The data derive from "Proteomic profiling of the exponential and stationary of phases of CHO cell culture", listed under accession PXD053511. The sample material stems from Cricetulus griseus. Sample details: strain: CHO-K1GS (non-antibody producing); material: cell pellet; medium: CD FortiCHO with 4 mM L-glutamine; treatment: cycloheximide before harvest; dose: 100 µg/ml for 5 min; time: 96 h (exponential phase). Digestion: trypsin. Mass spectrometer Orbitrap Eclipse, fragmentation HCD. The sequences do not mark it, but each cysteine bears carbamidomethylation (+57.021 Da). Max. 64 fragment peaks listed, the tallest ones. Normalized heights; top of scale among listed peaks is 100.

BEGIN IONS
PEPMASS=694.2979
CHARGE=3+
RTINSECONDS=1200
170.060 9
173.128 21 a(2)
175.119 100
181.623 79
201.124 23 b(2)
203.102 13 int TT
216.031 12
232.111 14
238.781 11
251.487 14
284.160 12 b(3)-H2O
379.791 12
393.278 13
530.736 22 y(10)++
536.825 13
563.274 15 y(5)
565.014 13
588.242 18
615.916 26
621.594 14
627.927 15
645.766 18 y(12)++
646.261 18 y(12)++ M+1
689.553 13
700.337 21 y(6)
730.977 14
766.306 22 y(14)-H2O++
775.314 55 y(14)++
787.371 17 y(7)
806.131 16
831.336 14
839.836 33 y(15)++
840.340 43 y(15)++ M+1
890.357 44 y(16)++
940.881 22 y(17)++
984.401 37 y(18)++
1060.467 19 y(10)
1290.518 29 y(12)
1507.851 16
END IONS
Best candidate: LSTTECVDDSGESHSNNTK, probability 0.99
Chemical formula: C80H129N25O38S
Theoretical neutral mass: 2079.8651 Da
Explained intensity: 52%
Backbone bonds with an ion: 10 of 18
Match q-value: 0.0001
Protein match: Peroxidasin (Pxdn, G3HBI1)
Protein's organism: Cricetulus griseus
Precursor neutral mass: 2079.872 Da
Residues the ladder does not order: C6-V7, S10-E12, S15-K19